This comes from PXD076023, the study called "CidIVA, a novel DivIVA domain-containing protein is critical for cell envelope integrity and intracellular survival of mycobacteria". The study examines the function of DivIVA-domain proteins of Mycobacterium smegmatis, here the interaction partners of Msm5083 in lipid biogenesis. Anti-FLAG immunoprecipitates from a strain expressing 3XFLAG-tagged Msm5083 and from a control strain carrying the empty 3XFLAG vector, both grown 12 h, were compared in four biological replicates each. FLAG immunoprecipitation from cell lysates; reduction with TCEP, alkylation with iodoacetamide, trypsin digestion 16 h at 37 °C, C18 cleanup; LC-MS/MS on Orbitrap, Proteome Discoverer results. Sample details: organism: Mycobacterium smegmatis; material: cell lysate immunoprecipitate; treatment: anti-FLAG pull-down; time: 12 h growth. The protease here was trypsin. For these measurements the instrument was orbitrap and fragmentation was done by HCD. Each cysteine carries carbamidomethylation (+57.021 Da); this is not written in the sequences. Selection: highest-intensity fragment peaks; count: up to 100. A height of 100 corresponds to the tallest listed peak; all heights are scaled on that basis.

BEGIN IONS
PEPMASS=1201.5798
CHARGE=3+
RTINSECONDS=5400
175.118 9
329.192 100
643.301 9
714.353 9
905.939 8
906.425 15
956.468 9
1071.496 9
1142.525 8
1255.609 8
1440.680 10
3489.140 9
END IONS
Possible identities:
1. LTQACPAVHVLVVDDSSPDGTGQLADELAQADPGR (strong)
Precursor error: -4.0 ppm; Intensity explained: 88%; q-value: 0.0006
Fragment annotation: y(1) at 175.118, y(3) at 329.192, y(6) at 643.301, y(7) at 714.353, y(18) 2+ at 905.939, y(9) at 956.468, y(10) at 1071.496, y(11) at 1142.525, y(12) at 1255.609, y(14) at 1440.680